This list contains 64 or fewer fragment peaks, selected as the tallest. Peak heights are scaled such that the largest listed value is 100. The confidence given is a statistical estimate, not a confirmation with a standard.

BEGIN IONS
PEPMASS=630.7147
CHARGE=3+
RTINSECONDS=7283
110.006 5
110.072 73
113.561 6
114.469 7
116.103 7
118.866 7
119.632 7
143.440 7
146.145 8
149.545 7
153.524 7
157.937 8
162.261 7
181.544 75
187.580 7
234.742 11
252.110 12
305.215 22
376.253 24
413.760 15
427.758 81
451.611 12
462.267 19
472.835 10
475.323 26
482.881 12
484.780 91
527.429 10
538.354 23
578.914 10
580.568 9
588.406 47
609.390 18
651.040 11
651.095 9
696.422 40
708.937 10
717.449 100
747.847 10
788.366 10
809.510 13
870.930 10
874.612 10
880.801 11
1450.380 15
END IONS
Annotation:
| m/z | ion |
|---|---|
| 717.449 | b4 |
| 484.780 | b6^2+ |
| 427.758 | b5^2+ |
| 110.072 | immonium H |
| 588.406 | b3 |
| 696.422 | y4 |
| 475.323 | b2 |
| 376.253 | b1 |
| 538.354 | y2 |
| 305.215 | whole tag |
| 609.390 | y3 |
| 809.510 | y5 |
| 252.110 | internal HN |
Sequence: [TMTpro]-AVIEHNLLSASK[TMTpro]
Chance of being right: 0.99
Precursor error: -0.5 ppm
Bond coverage: 10 of 11
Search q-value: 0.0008
Neutral mass: 1889.122 Da

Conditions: The biological material was derived from Mus musculus. For digestion, trypsin was used. Tandem mass spectra were obtained on Orbitrap Fusion.